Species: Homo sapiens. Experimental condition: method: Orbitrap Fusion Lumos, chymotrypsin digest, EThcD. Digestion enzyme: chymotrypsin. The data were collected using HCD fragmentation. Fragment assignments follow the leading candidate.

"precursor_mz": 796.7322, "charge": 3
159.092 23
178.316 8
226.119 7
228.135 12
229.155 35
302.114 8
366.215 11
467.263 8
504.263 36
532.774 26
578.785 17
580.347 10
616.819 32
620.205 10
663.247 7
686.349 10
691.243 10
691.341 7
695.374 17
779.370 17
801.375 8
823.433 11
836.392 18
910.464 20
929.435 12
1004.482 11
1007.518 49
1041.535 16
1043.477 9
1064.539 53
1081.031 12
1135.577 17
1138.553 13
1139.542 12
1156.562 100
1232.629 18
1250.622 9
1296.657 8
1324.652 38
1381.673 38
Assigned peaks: {"1156.562": "b10", "1064.539": "y10", "1007.518": "y9", "1381.673": "b13", "1324.652": "b12", "504.263": "y9++", "229.155": "y2", "616.819": "y12++", "532.774": "y10++", "910.464": "y8", "1232.629": "y12", "695.374": "y6", "578.785": "b10++", "1135.577": "y11", "1041.535": "b9", "1138.553": "b10-H2O", "228.135": "b2", "1081.031": "y20++", "1139.542": "b10-NH3", "366.215": "y3", "823.433": "y7", "580.347": "y5", "467.263": "y4", "1296.657": "a12", "226.119": "int. PAG", "691.341": "b13++"}
Possible identities:
#1 LNQDARLTEDPAGPSQN[Deamidated]LTHPL (98%)
Molecular formula: C101H162N30O37; Calculated mass: 2387.1717 Da; Error: +1.3 ppm; Organism: Homo sapiens; Measured neutral mass: 2387.175 Da; Residues the ladder does not order: L1-N2, Q3-E9, P21-L22